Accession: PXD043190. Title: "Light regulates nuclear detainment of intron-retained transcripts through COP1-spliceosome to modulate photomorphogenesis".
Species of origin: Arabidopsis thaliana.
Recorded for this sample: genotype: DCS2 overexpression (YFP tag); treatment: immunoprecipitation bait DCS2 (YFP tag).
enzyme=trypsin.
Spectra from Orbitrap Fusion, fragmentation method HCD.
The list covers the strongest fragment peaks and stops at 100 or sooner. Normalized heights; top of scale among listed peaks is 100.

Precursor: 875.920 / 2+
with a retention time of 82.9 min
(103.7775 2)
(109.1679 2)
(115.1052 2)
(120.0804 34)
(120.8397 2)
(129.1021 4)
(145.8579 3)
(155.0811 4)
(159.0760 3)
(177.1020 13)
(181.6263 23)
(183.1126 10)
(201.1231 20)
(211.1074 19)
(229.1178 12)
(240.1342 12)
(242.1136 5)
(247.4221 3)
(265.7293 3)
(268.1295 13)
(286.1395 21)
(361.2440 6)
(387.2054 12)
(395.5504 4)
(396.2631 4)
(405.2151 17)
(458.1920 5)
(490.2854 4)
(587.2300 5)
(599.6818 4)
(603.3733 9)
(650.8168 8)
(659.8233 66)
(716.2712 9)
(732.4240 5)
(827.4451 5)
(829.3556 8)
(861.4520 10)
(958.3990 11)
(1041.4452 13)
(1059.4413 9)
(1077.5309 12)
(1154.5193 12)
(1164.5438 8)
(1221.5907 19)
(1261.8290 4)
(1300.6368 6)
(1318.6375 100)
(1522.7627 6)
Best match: EVGFPGSSEEELETIK
Confidence: near certain
Mods: none
Elemental formula: C76H119N17O30
Share of listed intensity explained: 66%
Bond coverage: 11 of 15
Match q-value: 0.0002
Neutral mass: 1749.825 Da
Order not shown by the fragments: E1-V2, S8-E9, T14-K16
Peak labels: 120.0804 -> F immonium, 129.1021 -> y1-H2O, 155.0811 -> internal PG, 201.1231 -> a2, 211.1074 -> b2-H2O, 229.1178 -> b2, 242.1136 -> internal PGS, 268.1295 -> b3-H2O, 286.1395 -> b3, 361.2440 -> y3, 490.2854 -> y4, 587.2300 -> internal PGSSEE, 603.3733 -> y5, 650.8168 -> y12-H2O++, 659.8233 -> y12++, 732.4240 -> y6, 861.4520 -> y7, 1077.5309 -> y9, 1164.5438 -> y10, 1221.5907 -> y11, 1300.6368 -> y12-H2O, 1318.6375 -> y12